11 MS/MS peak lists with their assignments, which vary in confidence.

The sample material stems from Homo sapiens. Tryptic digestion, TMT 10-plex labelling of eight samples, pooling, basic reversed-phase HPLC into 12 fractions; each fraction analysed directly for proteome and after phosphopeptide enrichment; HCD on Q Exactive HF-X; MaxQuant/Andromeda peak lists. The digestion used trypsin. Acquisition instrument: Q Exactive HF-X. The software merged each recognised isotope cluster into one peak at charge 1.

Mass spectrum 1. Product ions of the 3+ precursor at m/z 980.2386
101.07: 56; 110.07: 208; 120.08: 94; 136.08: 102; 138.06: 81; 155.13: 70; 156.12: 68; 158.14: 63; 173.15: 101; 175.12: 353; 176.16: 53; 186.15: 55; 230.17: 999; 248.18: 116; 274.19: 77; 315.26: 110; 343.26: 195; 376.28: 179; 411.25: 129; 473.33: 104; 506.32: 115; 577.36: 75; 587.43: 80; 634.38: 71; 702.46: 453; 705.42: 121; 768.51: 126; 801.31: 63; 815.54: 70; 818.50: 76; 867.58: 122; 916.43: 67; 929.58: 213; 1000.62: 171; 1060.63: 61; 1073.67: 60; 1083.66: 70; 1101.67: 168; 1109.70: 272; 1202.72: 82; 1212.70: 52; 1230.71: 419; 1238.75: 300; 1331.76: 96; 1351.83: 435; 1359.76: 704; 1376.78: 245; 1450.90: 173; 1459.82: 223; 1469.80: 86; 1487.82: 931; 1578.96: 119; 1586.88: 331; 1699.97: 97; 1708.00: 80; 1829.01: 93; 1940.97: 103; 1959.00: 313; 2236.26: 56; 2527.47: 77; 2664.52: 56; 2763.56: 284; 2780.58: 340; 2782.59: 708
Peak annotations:
y1 175.12
y2 274.19
y3 411.25
y4 768.51
y5 867.58
y7 1109.70
y8 1238.75
y9 1351.83
y10 1450.90
y11 1578.96
y12 1708.00
y17 2236.26
b1 587.43
b2 702.46
b3 815.54
b4 929.58
b5 1000.62
b6 1101.67
b7 1230.71
b8 1359.76
b9 1487.82
b10 1586.88
b11 1699.97
b12 1829.01
b16 2527.47
b17 2664.52
b6-H2O 1083.66
b7-H2O 1212.70
b9-H2O 1469.80
a6 1073.67
a7 1202.72
a8 1331.76
a9 1459.82
immonium Q 101.07
immonium H 110.07
intact tag 230.17
Ranked matches:
1. [+229.1629]-K[+229.1629]DINATEEQVLEEIVK[+229.1629]HVR isolated at M+1 (0.99)
Modifications: a TMT 6/10/11-plex tag on the N-terminus, a TMT 6/10/11-plex tag on K1 and a TMT 6/10/11-plex tag on K16 | Bond coverage: 17 of 18

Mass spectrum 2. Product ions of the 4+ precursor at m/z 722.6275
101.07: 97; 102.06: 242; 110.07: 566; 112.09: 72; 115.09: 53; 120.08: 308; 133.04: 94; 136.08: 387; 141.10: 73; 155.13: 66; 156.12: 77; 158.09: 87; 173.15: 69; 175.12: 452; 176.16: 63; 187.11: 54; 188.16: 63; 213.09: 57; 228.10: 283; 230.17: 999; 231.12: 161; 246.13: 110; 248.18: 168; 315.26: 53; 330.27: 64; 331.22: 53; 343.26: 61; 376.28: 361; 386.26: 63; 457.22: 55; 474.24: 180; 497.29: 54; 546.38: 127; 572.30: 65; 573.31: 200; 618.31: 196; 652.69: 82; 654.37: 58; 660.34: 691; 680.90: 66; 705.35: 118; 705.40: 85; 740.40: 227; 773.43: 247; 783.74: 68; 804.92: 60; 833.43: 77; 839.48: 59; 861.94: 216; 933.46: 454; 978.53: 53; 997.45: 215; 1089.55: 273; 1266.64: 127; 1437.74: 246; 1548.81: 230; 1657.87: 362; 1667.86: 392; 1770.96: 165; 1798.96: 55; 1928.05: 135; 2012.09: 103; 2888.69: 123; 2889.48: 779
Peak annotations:
y1 175.12
y4 474.24
y5 573.31
y6 660.34
y7 773.43
y8 933.46
y10 1089.55
b11 1548.81
b13 1798.96
y1-NH3 158.09
y4-NH3 457.22
b12-H2O 1667.86
a2 246.13
a13 1770.96
immonium E 102.06
immonium H 110.07
immonium R-NH3 112.09
immonium C(cam) 133.04
immonium Y 136.08
intact tag 230.17
Ranked matches:
1. LC[+57.0215]DSYEIRPGK[+229.1629]HLGVC[+57.0215]ISVANNR (0.90)
Modifications: carbamidomethylation on C2, a TMT 6/10/11-plex tag on K11 and carbamidomethylation on C16 | Mass error: +0.5 ppm | Bond coverage: 8 of 22

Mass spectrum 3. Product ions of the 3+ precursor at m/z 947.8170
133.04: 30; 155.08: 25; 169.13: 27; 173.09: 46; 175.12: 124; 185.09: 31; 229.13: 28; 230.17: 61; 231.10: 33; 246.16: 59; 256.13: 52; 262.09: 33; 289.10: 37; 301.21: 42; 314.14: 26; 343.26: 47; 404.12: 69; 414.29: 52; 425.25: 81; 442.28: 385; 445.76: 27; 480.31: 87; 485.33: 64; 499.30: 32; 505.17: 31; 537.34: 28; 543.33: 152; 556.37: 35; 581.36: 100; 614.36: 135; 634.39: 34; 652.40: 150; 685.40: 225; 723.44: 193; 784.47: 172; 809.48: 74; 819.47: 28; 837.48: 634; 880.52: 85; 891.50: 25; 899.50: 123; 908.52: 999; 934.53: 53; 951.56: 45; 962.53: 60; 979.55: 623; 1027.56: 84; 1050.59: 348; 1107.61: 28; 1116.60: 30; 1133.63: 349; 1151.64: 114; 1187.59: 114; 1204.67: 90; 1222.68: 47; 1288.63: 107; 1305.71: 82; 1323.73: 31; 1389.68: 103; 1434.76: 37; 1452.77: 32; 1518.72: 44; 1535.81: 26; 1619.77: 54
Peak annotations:
y1 175.12
y2 246.16
y4 442.28
y5 543.33
y6 614.36
y7 685.40
y8 784.47
y9 899.50
y10 1027.56
y11 1187.59
y12 1288.63
y13 1389.68
y14 1518.72
y15 1619.77
b1 343.26
b2 480.31
b3 581.36
b4 652.40
b5 723.44
b6 837.48
b7 908.52
b8 979.55
b9 1050.59
b10 1151.64
b11 1222.68
b12 1323.73
b13 1452.77
y2-NH3 229.13
y4-NH3 425.25
b4-H2O 634.39
b6-H2O 819.47
b7-NH3 891.50
b7-H2O(2+) 445.76
b8-NH3 962.53
b10-H2O 1133.63
b11-H2O 1204.67
b12-H2O 1305.71
b13-H2O 1434.76
b14-H2O 1535.81
a6 809.48
a7 880.52
a8 951.56
int. TA-H2O 155.08
int. TA 173.09
int. TE 231.10
int. TC[+57.0215] 262.09
int. C[+57.0215]Q 289.10
int. C[+57.0215]QD 404.12
int. TC[+57.0215]QD 505.17
immonium C(cam) 133.04
intact tag 230.17
Ranked matches:
1. [+229.1629]-LHTAANAAATATETTC[+57.0215]QDVAATPVAR (0.99)
Modifications: a TMT 6/10/11-plex tag on the N-terminus and carbamidomethylation on C16 | Mass error: +0.1 ppm | Bond coverage: 24 of 25 | Cleavage: one end was not made by the enzyme

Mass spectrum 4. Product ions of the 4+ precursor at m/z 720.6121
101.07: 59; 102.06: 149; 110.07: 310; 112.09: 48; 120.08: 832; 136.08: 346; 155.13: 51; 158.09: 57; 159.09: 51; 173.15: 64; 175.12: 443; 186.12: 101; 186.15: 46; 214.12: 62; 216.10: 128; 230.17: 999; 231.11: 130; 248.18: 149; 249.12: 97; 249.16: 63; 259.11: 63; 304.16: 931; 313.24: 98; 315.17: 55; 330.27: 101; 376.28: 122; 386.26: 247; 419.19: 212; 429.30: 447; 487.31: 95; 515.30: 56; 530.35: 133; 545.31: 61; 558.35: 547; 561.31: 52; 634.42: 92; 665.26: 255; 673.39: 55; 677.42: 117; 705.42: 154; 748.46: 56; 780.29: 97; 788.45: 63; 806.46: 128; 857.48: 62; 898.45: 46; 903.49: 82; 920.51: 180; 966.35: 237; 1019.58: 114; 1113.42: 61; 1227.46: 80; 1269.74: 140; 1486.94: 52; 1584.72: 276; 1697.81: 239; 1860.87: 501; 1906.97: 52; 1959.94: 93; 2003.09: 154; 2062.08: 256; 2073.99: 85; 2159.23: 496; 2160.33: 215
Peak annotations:
y1 175.12
y2 304.16
y3 419.19
y5 665.26
y6 780.29
y8 966.35
y9 1113.42
y10 1227.46
y11 1584.72
y12 1697.81
y13 1860.87
y14 1959.94
y15 2073.99
b2 429.30
b3 558.35
b4 705.42
b5 806.46
b6 920.51
b7 1019.58
y1-NH3 158.09
b5-H2O 788.45
b6-NH3 903.49
a3 530.35
a4 677.42
int. NV-CO 186.12
int. NV 214.12
int. TN 216.10
int. FT-H2O 231.11
int. FT 249.12
int. TNV 315.17
int. K[+229.1629]E 487.31
int. YIK[+229.1629] 634.42
int. YIK[+229.1629]N 748.46
immonium E 102.06
immonium R-NH3 112.09
immonium F 120.08
immonium Y 136.08
intact tag 230.17
Ranked matches:
1. AK[+229.1629]EFTNVYIK[+229.1629]NFGEDMDDER (0.99)
Modifications: a TMT 6/10/11-plex tag on K2 and a TMT 6/10/11-plex tag on K10 | Mass error: -0.7 ppm | Bond coverage: 16 of 19

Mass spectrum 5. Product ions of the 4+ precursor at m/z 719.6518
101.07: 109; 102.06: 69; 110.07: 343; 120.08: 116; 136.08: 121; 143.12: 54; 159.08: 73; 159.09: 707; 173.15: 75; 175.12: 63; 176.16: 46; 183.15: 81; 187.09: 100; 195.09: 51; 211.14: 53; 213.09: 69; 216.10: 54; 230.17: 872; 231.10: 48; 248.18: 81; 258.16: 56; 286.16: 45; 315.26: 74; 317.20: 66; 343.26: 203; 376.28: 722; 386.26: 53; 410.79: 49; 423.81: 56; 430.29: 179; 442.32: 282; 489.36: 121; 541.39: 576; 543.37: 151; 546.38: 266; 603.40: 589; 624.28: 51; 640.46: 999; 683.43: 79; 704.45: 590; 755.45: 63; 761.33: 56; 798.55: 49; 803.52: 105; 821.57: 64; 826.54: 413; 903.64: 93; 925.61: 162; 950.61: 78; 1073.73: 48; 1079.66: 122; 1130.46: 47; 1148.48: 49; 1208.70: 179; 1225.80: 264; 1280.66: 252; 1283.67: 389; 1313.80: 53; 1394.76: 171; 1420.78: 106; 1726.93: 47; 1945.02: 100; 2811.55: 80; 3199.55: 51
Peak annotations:
y1 376.28
y2 489.36
y3 546.38
y4 603.40
y5 704.45
y6 803.52
b1 343.26
b2 442.32
b3 541.39
b4 640.46
b5 826.54
b6 925.61
b16 1945.02
b14-H2O 1726.93
a1 315.26
a5 798.55
int. GT 159.08
int. HG 195.09
int. TGG 216.10
int. VW-CO 258.16
int. VW 286.16
immonium Q 101.07
immonium E 102.06
immonium H 110.07
immonium W 159.09
intact tag 230.17
Ranked matches:
1. [+229.1629]-IVVVWVGTN[+0.9840]NHGHTAEQVTGGIK[+229.1629] (0.50)
2. [+229.1629]-IVVVWVGTNN[+0.9840]HGHTAEQVTGGIK[+229.1629] (0.40)
The doubt is over which residue is modified.

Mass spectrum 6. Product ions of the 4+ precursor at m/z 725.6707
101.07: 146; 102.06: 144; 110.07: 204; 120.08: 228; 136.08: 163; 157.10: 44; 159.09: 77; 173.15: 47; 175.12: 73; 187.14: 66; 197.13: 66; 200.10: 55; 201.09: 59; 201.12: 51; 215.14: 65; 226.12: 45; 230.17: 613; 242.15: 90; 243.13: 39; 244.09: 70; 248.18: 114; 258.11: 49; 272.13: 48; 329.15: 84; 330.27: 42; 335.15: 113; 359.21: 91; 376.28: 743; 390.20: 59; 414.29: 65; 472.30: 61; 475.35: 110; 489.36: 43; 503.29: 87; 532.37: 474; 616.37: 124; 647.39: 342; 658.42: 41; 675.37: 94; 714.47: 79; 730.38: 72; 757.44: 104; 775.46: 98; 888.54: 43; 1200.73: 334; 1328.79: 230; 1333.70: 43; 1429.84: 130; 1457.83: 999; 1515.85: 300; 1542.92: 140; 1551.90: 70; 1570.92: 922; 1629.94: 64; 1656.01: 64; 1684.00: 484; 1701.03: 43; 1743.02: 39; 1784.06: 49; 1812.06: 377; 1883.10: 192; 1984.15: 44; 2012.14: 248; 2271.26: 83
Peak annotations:
y1 376.28
y2 475.35
y3 532.37
y4 647.39
y5 775.46
y6 888.54
b1 359.21
b2 472.30
b4 730.38
b6 1200.73
b7 1328.79
b8 1457.83
b9 1570.92
b10 1684.00
b11 1812.06
b12 1883.10
b13 2012.14
a8 1429.84
a9 1542.92
a10 1656.01
a11 1784.06
a13 1984.15
int. GV 157.10
int. QA 200.10
int. AE 201.09
int. IE-CO 215.14
int. IQ 242.15
int. IE 243.13
int. QN[+0.9840] 244.09
int. QE 258.11
int. N[+0.9840]GV 272.13
int. QAE 329.15
immonium Q 101.07
immonium E 102.06
intact tag 230.17
Ranked matches:
1. [+229.1629]-EIEELK[+229.1629]QELIQAEIQN[+0.9840]GVK[+229.1629] (0.99)
Modifications: a TMT 6/10/11-plex tag on the N-terminus, a TMT 6/10/11-plex tag on K6, deamidation on N16 and a TMT 6/10/11-plex tag on K19 | Mass error: +0.5 ppm | Bond coverage: 16 of 18

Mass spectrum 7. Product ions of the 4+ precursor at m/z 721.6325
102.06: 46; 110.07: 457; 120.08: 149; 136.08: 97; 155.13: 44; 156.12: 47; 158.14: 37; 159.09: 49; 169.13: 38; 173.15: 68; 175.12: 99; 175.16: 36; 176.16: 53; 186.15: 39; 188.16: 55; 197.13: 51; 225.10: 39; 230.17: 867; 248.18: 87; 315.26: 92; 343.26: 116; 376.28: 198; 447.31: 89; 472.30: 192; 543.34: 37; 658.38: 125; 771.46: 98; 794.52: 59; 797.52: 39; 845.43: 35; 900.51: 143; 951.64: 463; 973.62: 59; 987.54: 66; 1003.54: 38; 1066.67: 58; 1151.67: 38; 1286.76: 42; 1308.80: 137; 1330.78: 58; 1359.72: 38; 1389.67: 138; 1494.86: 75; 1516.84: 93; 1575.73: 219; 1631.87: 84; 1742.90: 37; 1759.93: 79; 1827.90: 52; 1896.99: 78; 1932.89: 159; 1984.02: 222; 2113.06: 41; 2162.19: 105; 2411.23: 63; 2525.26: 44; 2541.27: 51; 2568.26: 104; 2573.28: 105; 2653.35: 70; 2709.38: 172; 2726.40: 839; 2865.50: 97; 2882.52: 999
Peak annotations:
y1 376.28
y2 447.31
y4 951.64
y5 1066.67
y7 1308.80
y9 1494.86
y10 1631.87
y11 1759.93
y12 1896.99
y13 1984.02
y14 2113.06
y17 2541.27
b1 343.26
b2 472.30
b3 658.38
b4 771.46
b5 900.51
b6 987.54
b9 1389.67
b11 1575.73
b14 1932.89
y11-NH3 1742.90
a1 315.26
int. SH 225.10
immonium E 102.06
immonium H 110.07
immonium F 120.08
immonium W 159.09
intact tag 230.17
Ranked matches:
1. [+229.1629]-IEWLESHQDADIEDFK[+229.1629]AK[+229.1629] and a sodium ion in place of a proton (+21.982 Da), position not fixed by the fragments (0.90)

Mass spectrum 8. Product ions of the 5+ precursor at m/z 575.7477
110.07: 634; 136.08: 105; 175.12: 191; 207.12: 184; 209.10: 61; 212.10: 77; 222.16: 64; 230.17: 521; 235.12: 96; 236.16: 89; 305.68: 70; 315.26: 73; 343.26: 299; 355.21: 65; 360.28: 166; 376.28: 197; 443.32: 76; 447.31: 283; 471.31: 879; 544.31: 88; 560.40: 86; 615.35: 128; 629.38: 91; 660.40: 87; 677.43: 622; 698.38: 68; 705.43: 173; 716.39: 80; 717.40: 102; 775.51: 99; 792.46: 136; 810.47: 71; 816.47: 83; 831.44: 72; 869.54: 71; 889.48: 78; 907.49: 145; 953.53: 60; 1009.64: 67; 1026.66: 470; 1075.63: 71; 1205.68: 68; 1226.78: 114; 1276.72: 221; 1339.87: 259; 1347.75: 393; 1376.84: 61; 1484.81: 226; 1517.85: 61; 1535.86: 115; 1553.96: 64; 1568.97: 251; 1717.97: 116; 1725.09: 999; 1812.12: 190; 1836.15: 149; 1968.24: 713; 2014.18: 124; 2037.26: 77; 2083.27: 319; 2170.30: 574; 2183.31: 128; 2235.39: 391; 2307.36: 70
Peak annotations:
y1 175.12
y7 1026.66
y9 1226.78
y10 1339.87
y12 1553.96
y14 1968.24
y15 2083.27
y16 2170.30
y17 2307.36
b1 343.26
b2 471.31
b4 705.43
b5 792.46
b6 907.49
b10 1535.86
y7-NH3 1009.64
b6-H2O 889.48
b10-H2O 1517.85
b11-NH3(2+) 816.47
b12-H2O 1717.97
a1 315.26
a2 443.32
a4 677.43
int. PH-CO 207.12
int. PN 212.10
int. PH 235.12
int. N[+0.9840]GK[+229.1629]V 629.38
immonium H 110.07
intact tag 230.17
Ranked matches:
1. [+229.1629]-LQPHSN[+0.9840]GK[+229.1629]VDLSLPNIGIK[+229.1629]R (0.99)
Modifications: a TMT 6/10/11-plex tag on the N-terminus, deamidation on N6, a TMT 6/10/11-plex tag on K8 and a TMT 6/10/11-plex tag on K19 | Mass error: -1.3 ppm | Bond coverage: 11 of 19

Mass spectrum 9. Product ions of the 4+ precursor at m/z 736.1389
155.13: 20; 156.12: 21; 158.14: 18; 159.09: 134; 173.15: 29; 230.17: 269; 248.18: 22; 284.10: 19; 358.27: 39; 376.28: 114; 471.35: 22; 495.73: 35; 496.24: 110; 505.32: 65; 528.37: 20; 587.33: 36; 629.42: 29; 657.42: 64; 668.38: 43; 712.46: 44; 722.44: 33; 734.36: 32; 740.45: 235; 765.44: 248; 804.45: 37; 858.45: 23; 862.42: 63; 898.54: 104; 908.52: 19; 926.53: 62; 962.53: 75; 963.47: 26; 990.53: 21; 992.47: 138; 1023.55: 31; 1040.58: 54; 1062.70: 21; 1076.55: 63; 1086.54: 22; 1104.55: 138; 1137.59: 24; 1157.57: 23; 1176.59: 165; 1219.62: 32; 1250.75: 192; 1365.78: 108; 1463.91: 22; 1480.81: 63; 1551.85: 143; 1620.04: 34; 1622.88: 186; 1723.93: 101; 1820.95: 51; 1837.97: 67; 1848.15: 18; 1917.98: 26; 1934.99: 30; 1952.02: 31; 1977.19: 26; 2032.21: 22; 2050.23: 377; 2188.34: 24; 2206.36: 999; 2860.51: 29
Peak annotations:
y1 376.28
y2 505.32
y3 668.38
y4 765.44
y6 1250.75
y7 1365.78
y8 1480.81
y9 1551.85
y10 1622.88
y11 1723.93
y12 1837.97
y13 1952.02
b1 358.27
b2 471.35
b3 528.37
b4 657.42
b5 804.45
b6 990.53
b16(2+) 1137.59
y12-NH3 1820.95
y13-NH3 1934.99
b5-CH4SO 740.45
b6-CH4SO 926.53
b7-CH4SO 1040.58
a4 629.42
a6 962.53
immonium W 159.09
intact tag 230.17
Ranked matches:
1. [+229.1629]-KLGEM[+15.9949]WNNTAADDK[+229.1629]QPYEK[+229.1629] (0.70)
2. K[+229.1629]LGEM[+15.9949]WNNTAADDK[+229.1629]QPYEK[+229.1629] (0.25)
The doubt is over which residue is modified.

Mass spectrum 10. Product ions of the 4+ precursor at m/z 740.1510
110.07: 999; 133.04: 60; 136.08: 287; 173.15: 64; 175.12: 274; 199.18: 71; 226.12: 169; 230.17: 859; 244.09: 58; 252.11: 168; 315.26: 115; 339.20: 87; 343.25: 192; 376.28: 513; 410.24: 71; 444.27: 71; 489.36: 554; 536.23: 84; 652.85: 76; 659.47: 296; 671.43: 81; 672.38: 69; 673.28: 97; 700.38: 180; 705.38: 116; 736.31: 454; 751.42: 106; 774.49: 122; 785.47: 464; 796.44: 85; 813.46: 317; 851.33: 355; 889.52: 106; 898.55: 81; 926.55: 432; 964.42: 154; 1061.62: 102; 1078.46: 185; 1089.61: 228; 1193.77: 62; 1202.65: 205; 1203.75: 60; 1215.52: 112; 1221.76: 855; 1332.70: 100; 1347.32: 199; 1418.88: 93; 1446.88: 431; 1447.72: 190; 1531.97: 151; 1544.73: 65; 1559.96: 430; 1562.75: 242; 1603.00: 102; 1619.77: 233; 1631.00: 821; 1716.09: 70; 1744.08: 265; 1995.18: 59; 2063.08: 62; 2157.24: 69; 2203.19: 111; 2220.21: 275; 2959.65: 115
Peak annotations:
y1 175.12
y6 736.31
b1 343.25
b5 751.42
b7 1221.76
b9 1446.88
b10 1559.96
b11 1631.00
b12 1744.08
b14 1995.18
b7-H2O 1203.75
a1 315.26
a7 1193.77
a9 1418.88
a10 1531.97
a11 1603.00
a12 1716.09
int. PQL 339.20
int. PQLA 410.24
immonium H 110.07
immonium C(cam) 133.04
immonium Y 136.08
intact tag 230.17
Ranked matches:
1. [+229.1629]-IYSGTIK[+229.1629]PQLAIHNINGNC[+57.0215]TER (0.75)
2. another sequence or form (0.25)

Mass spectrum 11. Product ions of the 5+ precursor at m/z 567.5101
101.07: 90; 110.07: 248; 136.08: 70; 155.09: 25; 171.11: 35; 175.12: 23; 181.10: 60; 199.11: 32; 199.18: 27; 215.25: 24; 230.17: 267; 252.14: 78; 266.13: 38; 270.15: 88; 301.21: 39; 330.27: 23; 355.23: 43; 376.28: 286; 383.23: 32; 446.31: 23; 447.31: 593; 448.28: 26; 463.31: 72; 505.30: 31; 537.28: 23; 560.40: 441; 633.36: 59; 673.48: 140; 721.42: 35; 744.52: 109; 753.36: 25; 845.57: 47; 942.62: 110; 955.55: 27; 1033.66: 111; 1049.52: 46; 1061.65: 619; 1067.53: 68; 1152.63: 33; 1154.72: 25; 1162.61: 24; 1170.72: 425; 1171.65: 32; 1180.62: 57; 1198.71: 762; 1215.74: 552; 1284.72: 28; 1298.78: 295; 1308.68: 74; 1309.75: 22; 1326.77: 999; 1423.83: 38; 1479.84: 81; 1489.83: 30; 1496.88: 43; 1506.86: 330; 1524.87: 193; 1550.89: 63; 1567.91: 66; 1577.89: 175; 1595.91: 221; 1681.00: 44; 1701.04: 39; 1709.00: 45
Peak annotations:
y1 376.28
y2 463.31
y6 955.55
y9 1284.72
b7 1067.53
b8 1180.62
b9 1308.68
b7-H2O 1049.52
b8-H2O 1162.61
a8 1152.63
immonium Q 101.07
immonium H 110.07
intact tag 230.17
Ranked matches:
1. EEK[+229.1629]EQHGLQLQSEINQLHSK[+229.1629] (0.90)
Modifications: a TMT 6/10/11-plex tag on K3 and a TMT 6/10/11-plex tag on K20 | Mass error: +0.2 ppm | Bond coverage: 7 of 19